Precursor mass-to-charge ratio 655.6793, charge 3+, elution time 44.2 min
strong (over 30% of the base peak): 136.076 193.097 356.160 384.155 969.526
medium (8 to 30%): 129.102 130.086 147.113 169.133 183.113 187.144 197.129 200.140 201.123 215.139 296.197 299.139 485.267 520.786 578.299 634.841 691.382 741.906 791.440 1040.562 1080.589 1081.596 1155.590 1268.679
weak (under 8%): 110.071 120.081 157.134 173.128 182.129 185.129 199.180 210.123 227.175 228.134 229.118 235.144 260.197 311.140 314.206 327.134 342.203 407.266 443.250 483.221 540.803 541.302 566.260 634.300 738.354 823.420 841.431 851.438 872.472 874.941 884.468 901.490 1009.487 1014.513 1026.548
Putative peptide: [+57.0215]-YYVTIIDAPGHRDFIK
Reliability: low
Also possible: none found
Measured neutral mass: 1964.016 Da
Peaks accounted for: 147.113 y(1), 260.197 y(2), 407.266 y(3), 872.472 y(7), 969.526 y(8), 485.267 y(8)^2, 1040.562 y(9), 520.786 y(9)^2, 1155.590 y(10), 578.299 y(10)^2, 1268.679 y(11), 634.841 y(11)^2, 691.382 y(12)^2, 741.906 y(13)^2, 791.440 y(14)^2, 384.155 b(2), 483.221 b(3), 129.102 y(1)-H2O, 130.086 y(1)-NH3, 566.260 b(4)-H2O, 193.097 a(1), 356.160 a(2), 173.128 internal-VT-CO, 183.113 internal-VT-H2O, 187.144 internal-TI-CO, 197.129 internal-TI-H2O, 199.180 internal-II-CO, 201.123 internal-VT, 215.139 internal-TI, 227.175 internal-II, 229.118 internal-ID, 296.197 internal-VTI-H2O, 314.206 internal-VTI, 342.203 internal-IID, 443.250 internal-TIID, 110.071 imm. H, 120.081 imm. F, 136.076 imm. Y

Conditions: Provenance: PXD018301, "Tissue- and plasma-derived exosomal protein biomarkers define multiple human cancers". Species listed for the study: Homo sapiens and Mus musculus. Experimental condition: strain: 4T1 (breast cancer cell line); material: exosomes from cell culture supernatant; extract: sequential ultracentrifugation, tryptic digest. The digestion used trypsin. Fragmentation used: HCD.